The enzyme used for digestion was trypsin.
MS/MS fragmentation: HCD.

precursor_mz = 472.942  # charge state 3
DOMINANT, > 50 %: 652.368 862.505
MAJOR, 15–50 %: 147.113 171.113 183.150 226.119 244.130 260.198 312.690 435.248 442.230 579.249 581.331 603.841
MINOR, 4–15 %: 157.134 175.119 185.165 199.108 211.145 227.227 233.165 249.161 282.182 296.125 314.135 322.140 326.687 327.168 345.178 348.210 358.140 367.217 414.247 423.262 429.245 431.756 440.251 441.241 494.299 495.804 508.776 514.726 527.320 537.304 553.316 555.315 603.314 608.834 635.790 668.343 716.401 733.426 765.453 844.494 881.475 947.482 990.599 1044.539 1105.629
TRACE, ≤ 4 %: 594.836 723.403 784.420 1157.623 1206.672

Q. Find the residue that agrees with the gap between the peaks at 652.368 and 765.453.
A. The spacing of 113.085 matches leucine or isoleucine (L/I), whose residue mass is 113.084.

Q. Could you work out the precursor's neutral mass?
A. 1415.804 Da = 3 × (m/z − 1.00728).

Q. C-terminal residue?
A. That is lysine (K).

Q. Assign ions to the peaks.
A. [(147.113, "y1"), (171.113, "internal PT-CO"), (183.150, "a2"), (199.108, "internal PT"), (211.145, "b2"), (244.130, "internal DK"), (260.198, "y2"), (282.182, "internal PLA"), (296.125, "internal PTD-H2O"), (314.135, "internal PTD"), (322.140, "internal SAY"), (326.687, "b6 2+"), (327.168, "internal TDK-H2O"), (345.178, "internal TDK"), (423.262, "y3"), (431.756, "y8 2+"), (435.248, "y12 3+"), (440.251, "internal PLASA"), (442.230, "internal PTDK"), (494.299, "y4"), (495.804, "y9 2+"), (527.320, "a5"), (537.304, "b5-H2O"), (553.316, "y10 2+"), (555.315, "b5"), (581.331, "y5"), (594.836, "y11-H2O 2+"), (603.314, "internal PLASAY"), (603.841, "y11 2+"), (652.368, "b6"), (765.453, "b7"), (844.494, "y8-H2O"), (862.505, "y8"), (990.599, "y9"), (1105.629, "y10"), (1157.623, "b11"), (1206.672, "y11")]

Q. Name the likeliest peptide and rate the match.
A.
- LPTDKPLASAYLK (99%)